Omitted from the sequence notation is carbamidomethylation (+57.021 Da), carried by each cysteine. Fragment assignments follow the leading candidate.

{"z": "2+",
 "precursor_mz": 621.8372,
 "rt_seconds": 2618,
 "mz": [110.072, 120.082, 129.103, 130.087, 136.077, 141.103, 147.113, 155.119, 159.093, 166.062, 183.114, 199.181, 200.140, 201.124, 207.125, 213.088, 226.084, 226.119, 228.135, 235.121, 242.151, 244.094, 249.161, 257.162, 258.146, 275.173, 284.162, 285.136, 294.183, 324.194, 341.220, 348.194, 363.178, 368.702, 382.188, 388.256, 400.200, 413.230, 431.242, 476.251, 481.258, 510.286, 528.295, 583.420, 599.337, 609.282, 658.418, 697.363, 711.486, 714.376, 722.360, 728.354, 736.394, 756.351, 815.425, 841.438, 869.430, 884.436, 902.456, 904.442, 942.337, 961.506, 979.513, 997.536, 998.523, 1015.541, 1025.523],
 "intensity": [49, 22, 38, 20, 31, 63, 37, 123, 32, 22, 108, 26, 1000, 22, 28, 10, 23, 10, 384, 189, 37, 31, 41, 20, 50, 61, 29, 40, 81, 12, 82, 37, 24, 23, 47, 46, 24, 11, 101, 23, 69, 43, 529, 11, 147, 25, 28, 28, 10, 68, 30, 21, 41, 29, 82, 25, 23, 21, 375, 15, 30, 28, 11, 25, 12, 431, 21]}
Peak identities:
147.11 → y1
294.18 → y2
431.24 → y3
528.30 → y4
714.38 → y5
815.43 → y6
902.46 → y7
1015.54 → y8
228.14 → b2
341.22 → b3
129.10 → y1-H2O
130.09 → y1-NH3
413.23 → y3-H2O
510.29 → y4-H2O
997.54 → y8-H2O
998.52 → y8-NH3
324.19 → b3-NH3
200.14 → a2
183.11 → internal-IS-H2O
201.12 → internal-IS
207.13 → internal-PH-CO
235.12 → internal-PH
285.14 → internal-HF
382.19 → internal-PHF
110.07 → immonium H
120.08 → immonium F
159.09 → immonium W
Suggested sequence: NIISTWPHFK (prob. 0.99)
Formula: C60H87N15O14 | Calculated monoisotopic mass: 1241.6557 Da | Share of listed intensity explained: 74% | Backbone bonds with an ion: 8 of 9 | Neutral mass: 1241.660 Da | Order taken from the database: N1-I2

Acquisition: The sample derives from Homo sapiens. The data were collected using HCD fragmentation.